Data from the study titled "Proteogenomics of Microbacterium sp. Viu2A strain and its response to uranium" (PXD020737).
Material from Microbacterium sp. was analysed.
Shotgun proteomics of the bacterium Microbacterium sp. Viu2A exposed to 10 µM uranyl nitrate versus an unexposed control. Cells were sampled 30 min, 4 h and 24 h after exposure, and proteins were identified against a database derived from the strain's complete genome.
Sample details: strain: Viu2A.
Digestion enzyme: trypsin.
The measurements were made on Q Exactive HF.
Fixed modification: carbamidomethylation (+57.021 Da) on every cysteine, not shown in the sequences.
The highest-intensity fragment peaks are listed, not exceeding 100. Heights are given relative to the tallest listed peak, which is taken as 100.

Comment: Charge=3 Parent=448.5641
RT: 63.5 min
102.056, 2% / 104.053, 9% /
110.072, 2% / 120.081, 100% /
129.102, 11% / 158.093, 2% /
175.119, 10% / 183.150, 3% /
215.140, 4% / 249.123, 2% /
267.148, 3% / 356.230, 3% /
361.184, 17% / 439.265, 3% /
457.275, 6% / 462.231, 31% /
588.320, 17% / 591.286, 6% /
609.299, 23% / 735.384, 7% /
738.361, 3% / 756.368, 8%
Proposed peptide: KAGVTMFFTGER (prob. 99%)
Chemical formula: C60H94N16O17S
Mass error: +0.1 ppm
Neutral mass: 1342.670 Da
Residues whose order the peaks leave open: K1-V4, G10-E11
Fragment annotation: 102.056 = immonium E | 104.053 = immonium M | 120.081 = b3-H2O 2+ | 158.093 = y1-NH3 | 175.119 = y1 | 249.123 = int FT | 356.230 = b4 | 361.184 = y3 | 439.265 = b5-H2O | 457.275 = b5 | 462.231 = y4 | 588.320 = b6 | 591.286 = y5-H2O | 609.299 = y5 | 735.384 = b7 | 738.361 = y6-H2O | 756.368 = y6